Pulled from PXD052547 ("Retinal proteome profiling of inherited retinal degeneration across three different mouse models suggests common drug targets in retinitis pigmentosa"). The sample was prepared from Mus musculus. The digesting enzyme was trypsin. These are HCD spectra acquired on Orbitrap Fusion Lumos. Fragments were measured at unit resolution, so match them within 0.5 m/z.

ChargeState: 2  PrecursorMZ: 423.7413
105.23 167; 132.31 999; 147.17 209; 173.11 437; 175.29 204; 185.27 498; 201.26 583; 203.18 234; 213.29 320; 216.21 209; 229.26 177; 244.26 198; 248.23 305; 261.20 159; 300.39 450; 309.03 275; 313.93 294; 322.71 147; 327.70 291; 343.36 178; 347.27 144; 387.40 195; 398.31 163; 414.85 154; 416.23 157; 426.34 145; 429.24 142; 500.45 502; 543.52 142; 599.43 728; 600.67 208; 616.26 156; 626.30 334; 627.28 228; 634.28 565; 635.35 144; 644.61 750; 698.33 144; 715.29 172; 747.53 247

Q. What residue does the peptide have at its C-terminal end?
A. K, lysine.

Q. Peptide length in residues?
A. Residues: 8.

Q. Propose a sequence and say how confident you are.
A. MATPVVTK - 0.99

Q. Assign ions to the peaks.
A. 147.17 -> y1+, 248.23 -> y2+, 347.27 -> y3+, 543.52 -> y5+, 644.61 -> y6+, 322.71 -> y6++, 203.18 -> b2+, 500.45 -> b5+, 599.43 -> b6+, 175.29 -> a2+, 414.85 -> p-H2O++

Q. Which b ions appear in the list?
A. b2, b5 and b6.

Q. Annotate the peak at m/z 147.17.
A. The ion at m/z 147.17 is y1+, corresponding to the last residue (K), charge 1+.